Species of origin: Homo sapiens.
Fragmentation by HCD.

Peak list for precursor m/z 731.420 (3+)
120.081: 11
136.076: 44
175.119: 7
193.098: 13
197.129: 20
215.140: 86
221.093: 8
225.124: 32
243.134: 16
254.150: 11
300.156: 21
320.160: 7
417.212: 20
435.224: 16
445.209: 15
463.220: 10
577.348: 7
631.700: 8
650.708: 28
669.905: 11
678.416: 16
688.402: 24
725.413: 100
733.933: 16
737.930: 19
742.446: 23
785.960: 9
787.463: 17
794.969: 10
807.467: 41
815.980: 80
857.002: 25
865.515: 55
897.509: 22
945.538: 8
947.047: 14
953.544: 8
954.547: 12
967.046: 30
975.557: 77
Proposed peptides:
- ELGYVFQAITLTRQRLAGR (confidence 0.90)
Mods: none
Matched intensity: 85%
Protein: Uroporphyrinogen decarboxylase (UROD, P06132)
Protein's organism: Homo sapiens
Order taken from the database: A8-L16, A17-G18
Annotated peaks:
immonium F 120.08
immonium Y 136.08
y1+ 175.12
internal GY-CO 193.10
a2+ 215.14
internal GY 221.09
b2-H2O+ 225.12
b2+ 243.13
b3+ 300.16
internal GYV 320.16
a4+ 435.22
b4-H2O+ 445.21
b4+ 463.22
y10-H2O++ 577.35
y16+++ 631.70
y17+++ 650.71
y12-NH3++ 669.91
y12++ 678.42
y18+++ 688.40
p-H2O+++ 725.41
y13-NH3++ 733.93
y13++ 742.45
y14-NH3++ 807.47
y14++ 815.98
y15-NH3++ 857.00
y15++ 865.52
b16++ 945.54
y16++ 947.05
y17-NH3++ 967.05
y17++ 975.56